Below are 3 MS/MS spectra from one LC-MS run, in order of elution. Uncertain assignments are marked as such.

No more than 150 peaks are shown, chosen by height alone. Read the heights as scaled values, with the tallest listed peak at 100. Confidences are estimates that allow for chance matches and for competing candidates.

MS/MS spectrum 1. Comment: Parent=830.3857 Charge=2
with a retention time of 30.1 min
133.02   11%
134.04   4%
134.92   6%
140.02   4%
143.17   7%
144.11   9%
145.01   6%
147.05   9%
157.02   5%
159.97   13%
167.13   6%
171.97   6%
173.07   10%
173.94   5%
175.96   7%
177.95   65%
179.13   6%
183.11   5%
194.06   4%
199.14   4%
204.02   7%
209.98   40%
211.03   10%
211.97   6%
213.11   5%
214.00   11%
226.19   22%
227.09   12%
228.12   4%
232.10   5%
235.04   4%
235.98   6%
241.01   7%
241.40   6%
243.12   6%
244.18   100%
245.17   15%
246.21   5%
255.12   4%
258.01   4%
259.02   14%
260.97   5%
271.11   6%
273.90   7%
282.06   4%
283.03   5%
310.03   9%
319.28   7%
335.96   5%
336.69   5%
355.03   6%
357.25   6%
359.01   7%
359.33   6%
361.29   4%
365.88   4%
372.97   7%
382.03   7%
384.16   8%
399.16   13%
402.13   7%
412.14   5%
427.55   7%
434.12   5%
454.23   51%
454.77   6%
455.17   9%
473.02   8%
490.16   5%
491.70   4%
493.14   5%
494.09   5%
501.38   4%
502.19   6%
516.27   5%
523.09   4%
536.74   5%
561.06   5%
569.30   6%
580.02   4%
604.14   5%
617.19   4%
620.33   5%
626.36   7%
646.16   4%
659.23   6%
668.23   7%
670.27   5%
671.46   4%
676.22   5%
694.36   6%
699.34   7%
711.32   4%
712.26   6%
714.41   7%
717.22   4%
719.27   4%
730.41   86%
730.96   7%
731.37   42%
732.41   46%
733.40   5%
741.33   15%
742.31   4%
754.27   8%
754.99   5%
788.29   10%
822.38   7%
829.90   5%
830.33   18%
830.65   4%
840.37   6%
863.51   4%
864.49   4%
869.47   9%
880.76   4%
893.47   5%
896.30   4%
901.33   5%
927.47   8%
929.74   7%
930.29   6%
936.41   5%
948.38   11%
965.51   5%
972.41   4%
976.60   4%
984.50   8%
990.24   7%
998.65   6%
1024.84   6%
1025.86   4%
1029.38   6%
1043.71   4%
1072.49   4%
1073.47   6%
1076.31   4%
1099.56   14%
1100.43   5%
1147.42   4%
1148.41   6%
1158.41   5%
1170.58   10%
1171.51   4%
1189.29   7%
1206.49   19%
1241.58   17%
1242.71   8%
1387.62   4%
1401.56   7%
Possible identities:
1. [Carbamidomethyl]-NSC[Carbamidomethyl]AADDKATDPLPK (confidence 75%)
Identified fragments: 144.11 [a1], 147.05 [y1], 171.97 [b1], 226.19 [y2-H2O], 241.01 [b2-H2O], 244.18 [y2], 259.02 [b2], 357.25 [y3], 402.13 [b3-NH3], 454.23 [y4], 473.02 [b4-NH3], 490.16 [b4], 569.30 [y5], 659.23 [b6-NH3], 670.27 [y6], 676.22 [b6], 741.33 [y7], 742.31 [y7 iso1], 869.47 [y8], 901.33 [b8-H2O], 972.41 [b9-H2O], 984.50 [y9], 1073.47 [b10-H2O], 1099.56 [y10], 1100.43 [y10 iso1], 1170.58 [y11], 1171.51 [y11 iso1], 1206.49 [b11], 1241.58 [y12], 1242.71 [y12 iso1], 1401.56 [y13]

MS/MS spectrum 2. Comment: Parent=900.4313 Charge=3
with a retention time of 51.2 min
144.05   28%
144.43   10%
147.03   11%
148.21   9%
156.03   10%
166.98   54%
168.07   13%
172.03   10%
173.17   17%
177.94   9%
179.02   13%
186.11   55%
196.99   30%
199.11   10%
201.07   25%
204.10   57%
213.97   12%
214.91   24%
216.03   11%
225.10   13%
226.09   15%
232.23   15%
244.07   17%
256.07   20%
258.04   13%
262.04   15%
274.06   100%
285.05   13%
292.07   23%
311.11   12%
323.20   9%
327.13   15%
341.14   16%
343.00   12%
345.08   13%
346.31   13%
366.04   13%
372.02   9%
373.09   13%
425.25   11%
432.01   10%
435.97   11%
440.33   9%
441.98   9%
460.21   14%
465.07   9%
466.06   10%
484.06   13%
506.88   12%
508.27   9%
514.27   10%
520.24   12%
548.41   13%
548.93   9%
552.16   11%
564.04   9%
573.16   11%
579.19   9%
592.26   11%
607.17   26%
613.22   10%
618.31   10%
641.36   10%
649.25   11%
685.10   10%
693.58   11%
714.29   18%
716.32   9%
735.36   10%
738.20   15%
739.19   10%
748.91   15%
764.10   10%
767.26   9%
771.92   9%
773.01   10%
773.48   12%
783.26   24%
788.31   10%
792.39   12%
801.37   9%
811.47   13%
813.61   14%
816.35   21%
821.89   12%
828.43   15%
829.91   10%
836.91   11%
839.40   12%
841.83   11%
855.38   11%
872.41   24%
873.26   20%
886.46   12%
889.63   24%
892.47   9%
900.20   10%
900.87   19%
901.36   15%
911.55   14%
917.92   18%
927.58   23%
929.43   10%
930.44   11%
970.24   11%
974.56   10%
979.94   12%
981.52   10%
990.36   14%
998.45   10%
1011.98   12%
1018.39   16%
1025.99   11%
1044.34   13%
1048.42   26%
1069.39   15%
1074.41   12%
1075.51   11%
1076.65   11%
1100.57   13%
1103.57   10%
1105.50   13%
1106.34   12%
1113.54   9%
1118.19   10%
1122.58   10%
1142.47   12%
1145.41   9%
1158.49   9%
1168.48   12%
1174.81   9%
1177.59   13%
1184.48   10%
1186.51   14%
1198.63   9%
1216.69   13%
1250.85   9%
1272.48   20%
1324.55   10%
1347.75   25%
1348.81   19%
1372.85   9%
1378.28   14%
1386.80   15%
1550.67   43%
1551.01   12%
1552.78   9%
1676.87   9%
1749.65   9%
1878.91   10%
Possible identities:
1. LSQEFHSLEDKLDLD[Carbamidomethyl]HKSEEDK (confidence 40%)
2. LSQEFHSLEDKLD[Carbamidomethyl]LDHKSEEDK (confidence 25%)
3. LSQEFHSLEDKLDLDHK[Carbamidomethyl]SEEDK (confidence 10%)
The doubt is over which residue is modified.
Identified fragments (first sequence): 147.03 [y1], 173.17 [a2], 201.07 [b2], 262.04 [y2], 311.11 [b3-H2O], 520.24 [y4], 607.17 [y5], 714.29 [b12(2+) or a6], 735.36 [y6], 771.92 [b13(2+)], 828.43 [b14(2+)], 872.41 [y7], 1044.34 [y8], 1168.48 [b10-H2O], 1186.51 [b10], 1272.48 [y10]

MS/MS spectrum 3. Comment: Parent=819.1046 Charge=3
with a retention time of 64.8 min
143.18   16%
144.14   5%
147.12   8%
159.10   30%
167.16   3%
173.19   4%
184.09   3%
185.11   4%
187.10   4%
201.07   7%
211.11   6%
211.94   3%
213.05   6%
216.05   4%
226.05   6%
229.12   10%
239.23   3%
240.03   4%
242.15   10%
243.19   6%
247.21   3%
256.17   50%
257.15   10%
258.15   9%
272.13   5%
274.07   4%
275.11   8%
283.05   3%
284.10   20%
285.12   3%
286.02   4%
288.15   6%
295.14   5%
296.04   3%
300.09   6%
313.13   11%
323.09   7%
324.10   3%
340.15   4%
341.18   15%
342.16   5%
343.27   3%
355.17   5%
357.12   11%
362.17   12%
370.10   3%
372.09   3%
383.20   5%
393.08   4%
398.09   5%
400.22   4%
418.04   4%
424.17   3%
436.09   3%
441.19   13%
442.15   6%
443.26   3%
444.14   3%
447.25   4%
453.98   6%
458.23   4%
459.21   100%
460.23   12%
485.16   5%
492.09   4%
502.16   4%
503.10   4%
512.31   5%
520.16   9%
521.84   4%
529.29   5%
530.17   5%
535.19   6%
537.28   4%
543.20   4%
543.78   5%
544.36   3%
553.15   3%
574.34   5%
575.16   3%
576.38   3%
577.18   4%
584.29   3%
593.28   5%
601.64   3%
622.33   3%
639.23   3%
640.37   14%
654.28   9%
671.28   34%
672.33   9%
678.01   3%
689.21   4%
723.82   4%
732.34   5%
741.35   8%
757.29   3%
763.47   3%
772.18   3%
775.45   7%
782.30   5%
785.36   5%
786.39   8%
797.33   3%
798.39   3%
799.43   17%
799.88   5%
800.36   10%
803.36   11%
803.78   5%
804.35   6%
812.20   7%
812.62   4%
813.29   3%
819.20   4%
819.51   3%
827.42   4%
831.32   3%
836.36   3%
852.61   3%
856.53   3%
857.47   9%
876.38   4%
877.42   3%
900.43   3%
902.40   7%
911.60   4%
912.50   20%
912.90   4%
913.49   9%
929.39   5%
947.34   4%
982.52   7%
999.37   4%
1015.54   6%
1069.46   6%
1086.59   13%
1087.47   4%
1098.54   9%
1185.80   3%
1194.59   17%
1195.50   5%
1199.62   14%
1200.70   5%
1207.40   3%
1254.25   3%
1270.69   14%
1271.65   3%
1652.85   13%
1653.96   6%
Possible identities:
1. [Carbamidomethyl]-LLNNKYPDAVATWLKPDPSQK (confidence 75%)
Identified fragments: 143.18 [a1], 147.12 [y1], 159.10 [imm W], 256.17 [a2], 275.11 [y2], 284.10 [b2], 362.17 [y3], 441.19 [y4-H2O], 459.21 [y4], 460.23 [y4 iso1], 512.31 [b4], 574.34 [y5], 593.28 [b10(2+)], 640.37 [b5], 654.28 [y6-NH3], 671.28 [y6], 672.33 [y6 iso1], 785.36 [b6-H2O], 786.39 [b6-NH3], 799.43 [y7], 803.36 [b6], 900.43 [b7], 912.50 [y8], 1015.54 [b8], 1086.59 [b9 or y19(2+)], 1098.54 [y9], 1199.62 [y10], 1200.70 [y10 iso1], 1270.69 [y11], 1271.65 [y11 iso1], 1652.85 [y15], 1653.96 [y15 iso1]

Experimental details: Digestion protease: trypsin. Fragmentation type: HCD. Fragment m/z values are accurate only to about 0.5.